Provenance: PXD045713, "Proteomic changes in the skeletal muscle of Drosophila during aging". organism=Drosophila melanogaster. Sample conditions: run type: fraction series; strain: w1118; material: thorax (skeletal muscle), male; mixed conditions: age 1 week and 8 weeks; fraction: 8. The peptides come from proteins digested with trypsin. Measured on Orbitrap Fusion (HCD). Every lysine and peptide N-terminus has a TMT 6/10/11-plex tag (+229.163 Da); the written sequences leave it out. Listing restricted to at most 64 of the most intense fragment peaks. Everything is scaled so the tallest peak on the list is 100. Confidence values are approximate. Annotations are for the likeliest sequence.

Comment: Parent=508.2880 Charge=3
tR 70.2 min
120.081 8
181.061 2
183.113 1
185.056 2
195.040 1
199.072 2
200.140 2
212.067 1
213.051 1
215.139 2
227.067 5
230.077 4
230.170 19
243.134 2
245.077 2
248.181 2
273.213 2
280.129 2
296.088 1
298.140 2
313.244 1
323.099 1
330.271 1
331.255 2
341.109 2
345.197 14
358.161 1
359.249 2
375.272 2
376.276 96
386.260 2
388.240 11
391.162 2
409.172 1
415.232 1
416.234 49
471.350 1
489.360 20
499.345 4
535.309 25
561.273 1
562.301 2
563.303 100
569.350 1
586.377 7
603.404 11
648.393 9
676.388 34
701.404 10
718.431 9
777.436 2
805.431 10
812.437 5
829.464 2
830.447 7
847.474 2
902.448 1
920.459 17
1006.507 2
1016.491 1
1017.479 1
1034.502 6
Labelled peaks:
ion	m/z
y1 +K	376.28
y2 +I	489.36
y3 +N	603.40
y4 +D	718.43
y5 +E	847.47
b1 +D	345.20
b2 +A	416.23
b3 +F	563.30
b4 +L	676.39
b5 +E	805.43
b6 +D	920.46
b7 +N	1034.50
y1-NH3	359.25
y2-H2O	471.35
y3-NH3	586.38
y4-NH3	701.40
y5-H2O	829.46
y5-NH3	830.45
y5-H2O++	415.23
b6-H2O	902.45
b7-H2O	1016.49
b7-NH3	1017.48
a2	388.24
a3	535.31
a4	648.39
a5	777.44
a7	1006.51
int LE-CO	215.14
int ED-H2O	227.07
int DN	230.08
int LE	243.13
int ED	245.08
int LED	358.16
Imm-F	120.08
whole tag	230.17
Putative peptide: DAFLEDNIK
ID confidence: confident
Elemental formula: C63[13C]8H113N13[15N]2O21 | Precursor mass error: -1.5 ppm | Share of listed intensity explained: 91% | Bonds covered: 8 of 8 | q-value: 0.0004 | Precursor neutral mass: 1521.842 Da | Stretches of unproven order: none